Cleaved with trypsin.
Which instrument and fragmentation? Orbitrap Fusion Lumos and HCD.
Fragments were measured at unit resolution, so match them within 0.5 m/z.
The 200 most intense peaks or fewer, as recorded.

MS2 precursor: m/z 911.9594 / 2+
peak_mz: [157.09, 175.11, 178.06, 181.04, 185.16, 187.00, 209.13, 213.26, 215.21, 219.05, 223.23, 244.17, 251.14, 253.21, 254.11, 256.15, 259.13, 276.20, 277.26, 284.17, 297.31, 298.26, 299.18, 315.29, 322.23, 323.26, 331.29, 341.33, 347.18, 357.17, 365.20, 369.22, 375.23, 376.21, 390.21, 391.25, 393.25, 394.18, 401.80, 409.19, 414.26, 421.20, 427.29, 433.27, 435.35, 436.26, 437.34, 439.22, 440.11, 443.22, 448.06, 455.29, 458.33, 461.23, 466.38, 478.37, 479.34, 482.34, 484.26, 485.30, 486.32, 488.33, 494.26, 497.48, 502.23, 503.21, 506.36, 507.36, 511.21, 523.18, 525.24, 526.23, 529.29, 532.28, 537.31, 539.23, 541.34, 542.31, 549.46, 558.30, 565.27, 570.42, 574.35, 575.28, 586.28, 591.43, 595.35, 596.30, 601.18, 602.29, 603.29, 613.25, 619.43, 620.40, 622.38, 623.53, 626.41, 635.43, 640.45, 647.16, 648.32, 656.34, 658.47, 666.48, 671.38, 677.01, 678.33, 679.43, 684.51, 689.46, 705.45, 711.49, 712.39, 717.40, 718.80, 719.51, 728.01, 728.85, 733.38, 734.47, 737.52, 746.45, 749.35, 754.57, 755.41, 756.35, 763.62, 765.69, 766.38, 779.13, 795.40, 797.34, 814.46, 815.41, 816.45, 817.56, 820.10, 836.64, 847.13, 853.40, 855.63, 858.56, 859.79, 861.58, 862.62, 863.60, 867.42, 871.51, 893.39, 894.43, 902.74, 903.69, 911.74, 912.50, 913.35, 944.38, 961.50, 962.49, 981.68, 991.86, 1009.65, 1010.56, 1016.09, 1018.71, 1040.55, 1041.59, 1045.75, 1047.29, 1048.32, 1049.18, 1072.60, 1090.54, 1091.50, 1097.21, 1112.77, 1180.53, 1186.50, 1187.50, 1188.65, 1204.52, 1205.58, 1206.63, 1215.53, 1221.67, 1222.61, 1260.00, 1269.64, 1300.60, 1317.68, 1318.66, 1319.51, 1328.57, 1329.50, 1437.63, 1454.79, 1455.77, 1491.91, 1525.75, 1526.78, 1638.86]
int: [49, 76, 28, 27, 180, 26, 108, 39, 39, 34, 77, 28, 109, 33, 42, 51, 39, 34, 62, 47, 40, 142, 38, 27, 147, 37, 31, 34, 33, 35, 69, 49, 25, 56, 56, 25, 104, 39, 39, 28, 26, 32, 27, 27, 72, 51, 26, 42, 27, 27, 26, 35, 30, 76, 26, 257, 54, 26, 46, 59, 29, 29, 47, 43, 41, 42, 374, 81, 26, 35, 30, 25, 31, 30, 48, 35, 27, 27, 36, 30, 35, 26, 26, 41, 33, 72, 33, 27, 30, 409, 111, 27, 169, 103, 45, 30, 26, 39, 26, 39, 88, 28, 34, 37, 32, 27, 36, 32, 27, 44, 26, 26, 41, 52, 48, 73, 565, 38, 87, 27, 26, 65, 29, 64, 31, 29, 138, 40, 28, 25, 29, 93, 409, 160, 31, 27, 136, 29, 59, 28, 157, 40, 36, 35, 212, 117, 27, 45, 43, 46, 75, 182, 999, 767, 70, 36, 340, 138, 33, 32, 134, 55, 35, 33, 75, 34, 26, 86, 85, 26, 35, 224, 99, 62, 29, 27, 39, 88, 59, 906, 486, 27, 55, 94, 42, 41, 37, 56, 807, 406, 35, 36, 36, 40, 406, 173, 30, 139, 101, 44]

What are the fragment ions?
y1 = 175.11, b2 = 185.16, y2 = 276.20, b3 = 298.26, a4 = 341.33, b4 = 369.22, y3 = 439.22, a5 = 478.37, b5-18 = 488.33, b5 = 506.36, b5 iso1 = 507.36, a6 = 591.43, y4 = 602.29, y4 iso1 = 603.29, b6 = 619.43, y5 = 717.40, y11^2 = 728.01, b7 = 733.38, b7 iso1 = 734.47, y12^2 = 763.62, y6-17 = 797.34, y6 = 814.46, y6 iso1 = 815.41, y13^2 = 820.10, y14^2 = 855.63, b8 = 862.62, b8 iso1 = 863.60, y7 = 961.50, y7 iso1 = 962.49, b9 = 1009.65, b9 iso1 = 1010.56, y8 = 1090.54, y8 iso1 = 1091.50, y9-17 = 1187.50, y9-17 iso1 = 1188.65, y9 = 1204.52, y9 iso1 = 1205.58, b11 = 1221.67, b11 iso1 = 1222.61, y10-17 = 1300.60, y10 = 1317.68, y10 iso1 = 1318.66, y11 = 1454.79, y11 iso1 = 1455.77, y12 = 1525.75, y12 iso1 = 1526.78, y13 = 1638.86

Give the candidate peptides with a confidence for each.
IALAHLNEFPDYYTR, probability 99%

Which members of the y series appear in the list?
y1, y2, y3, y4, y5, y6, y7, y8, y9, y10, y11, y12, y13 and y14.